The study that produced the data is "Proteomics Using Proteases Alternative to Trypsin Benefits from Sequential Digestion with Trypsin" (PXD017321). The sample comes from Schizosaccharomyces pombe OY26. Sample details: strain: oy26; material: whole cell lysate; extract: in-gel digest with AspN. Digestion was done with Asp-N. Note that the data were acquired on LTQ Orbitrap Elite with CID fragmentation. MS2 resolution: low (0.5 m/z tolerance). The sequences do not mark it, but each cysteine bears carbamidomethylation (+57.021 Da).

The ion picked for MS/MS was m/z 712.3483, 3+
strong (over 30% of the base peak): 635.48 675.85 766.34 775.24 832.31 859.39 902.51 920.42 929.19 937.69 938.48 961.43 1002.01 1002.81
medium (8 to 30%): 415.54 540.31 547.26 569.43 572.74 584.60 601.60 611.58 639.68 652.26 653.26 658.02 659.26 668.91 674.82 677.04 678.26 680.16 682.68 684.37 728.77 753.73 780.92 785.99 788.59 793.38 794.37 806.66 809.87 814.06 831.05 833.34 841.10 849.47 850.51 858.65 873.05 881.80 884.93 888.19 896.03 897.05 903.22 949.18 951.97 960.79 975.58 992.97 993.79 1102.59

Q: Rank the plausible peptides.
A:
  DVASTILQTLMEREESAQN - very strong

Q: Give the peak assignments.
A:
1002.01 b(18)^2
859.39 b(15)^2
929.19 b(17)-18^2 or b(9)
961.43 y(17)^2
775.24 y(13)^2
902.51 b(16)^2
659.26 y(6)-18
547.26 y(9)^2

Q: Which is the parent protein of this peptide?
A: 26S proteasome regulatory subunit rpn1 (rpn1, P87048), residues 532 to 550.